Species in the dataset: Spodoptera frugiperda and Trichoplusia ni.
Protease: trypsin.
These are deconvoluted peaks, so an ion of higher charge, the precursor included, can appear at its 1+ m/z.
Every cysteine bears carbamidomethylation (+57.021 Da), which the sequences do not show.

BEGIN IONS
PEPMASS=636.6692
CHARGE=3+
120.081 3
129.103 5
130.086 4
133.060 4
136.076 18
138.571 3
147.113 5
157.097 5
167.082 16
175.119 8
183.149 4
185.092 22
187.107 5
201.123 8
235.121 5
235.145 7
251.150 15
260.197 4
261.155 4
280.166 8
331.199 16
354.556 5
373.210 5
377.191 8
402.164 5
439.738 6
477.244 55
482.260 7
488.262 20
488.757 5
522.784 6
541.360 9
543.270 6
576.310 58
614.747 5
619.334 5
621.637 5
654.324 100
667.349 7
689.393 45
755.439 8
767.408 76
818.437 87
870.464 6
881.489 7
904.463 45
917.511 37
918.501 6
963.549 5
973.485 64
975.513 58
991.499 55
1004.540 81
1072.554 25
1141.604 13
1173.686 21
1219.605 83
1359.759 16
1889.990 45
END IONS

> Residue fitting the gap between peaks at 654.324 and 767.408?
Observed difference: 113.084. Matching residue: leucine or isoleucine (L/I). Residue mass: 113.084.

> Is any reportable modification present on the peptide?
Yes. Reportable: carbamylation on the N-terminus.

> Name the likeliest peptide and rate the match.
[Carbamyl]-LRPEDIHSVEIVGGSTR (probable)

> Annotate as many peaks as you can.
y1 (175.119) | y5 (477.244) | y6 (576.310) | y7 (689.393) | y8 (818.437) | y9 (917.511) | y10 (1004.540) | y11 (1141.604) | b1 (157.097) | b5 (654.324) | b6 (767.408) | b7 (904.463) | b8 (991.499) | b10 (1219.605) | y12-NH3++ (619.334) | b8-H2O (973.485) | b9-H2O (1072.554) | a1 (129.103) | int SV (187.107) | int IH (251.150)

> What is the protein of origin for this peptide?
97 kDa heat shock protein isoform X1 (LOC118263319, A0A9R0E939, Spodoptera frugiperda), residues 333 to 349 (not unique: other genes encoding it, 3).

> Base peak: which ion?
The ion observed at m/z 654.324 is b5. It represents the first 5 residues (LRPED), charge 1+.

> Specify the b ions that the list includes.
b1, b5, b6, b7, b8 and b10.

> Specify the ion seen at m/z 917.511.
The ion y9 gives the peak at m/z 917.511; it corresponds to the last 9 residues (VEIVGGSTR), charge 1+.